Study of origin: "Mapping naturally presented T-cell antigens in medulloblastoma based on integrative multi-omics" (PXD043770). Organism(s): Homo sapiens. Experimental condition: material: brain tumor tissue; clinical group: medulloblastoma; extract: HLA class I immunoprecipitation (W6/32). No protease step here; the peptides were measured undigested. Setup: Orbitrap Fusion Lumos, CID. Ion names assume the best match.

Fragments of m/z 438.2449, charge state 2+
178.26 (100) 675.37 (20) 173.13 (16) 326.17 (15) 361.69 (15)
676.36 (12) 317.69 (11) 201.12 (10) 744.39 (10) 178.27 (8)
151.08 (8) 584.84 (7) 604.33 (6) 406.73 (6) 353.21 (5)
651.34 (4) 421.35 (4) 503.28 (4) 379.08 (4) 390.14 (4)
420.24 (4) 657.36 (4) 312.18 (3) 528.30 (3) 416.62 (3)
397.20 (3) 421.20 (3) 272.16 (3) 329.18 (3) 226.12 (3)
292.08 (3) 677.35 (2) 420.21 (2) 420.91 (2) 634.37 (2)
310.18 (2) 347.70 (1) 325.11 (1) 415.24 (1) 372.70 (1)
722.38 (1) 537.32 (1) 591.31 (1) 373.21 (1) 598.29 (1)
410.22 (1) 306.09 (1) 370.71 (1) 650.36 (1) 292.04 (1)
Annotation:
  503.28 y_5
  604.33 y_6 +T
  675.37 y_7 +A
  201.12 b_2 +SL
  272.16 b_3 +A
  373.21 b_4 +T
  744.39 b_8
  372.70 b_8++
  657.36 y_7-H2O
  329.18 y_7-H2O++
  598.29 b_7-H2O
  173.13 a_2
Hits:
* SLATGGEKL, 0.85
* SLATVTGNL, 0.10
Monoisotopic mass: 874.4760 Da
Share of listed intensity explained: 24%
Cleavages seen: 4 of 8
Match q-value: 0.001
Protein: Coatomer subunit epsilon (COPE, O14579)
Protein positions: 190-198
Species: Homo sapiens
Precursor neutral mass: 874.475 Da
Order not fixed by the main ion series: S1-L2, G5-K8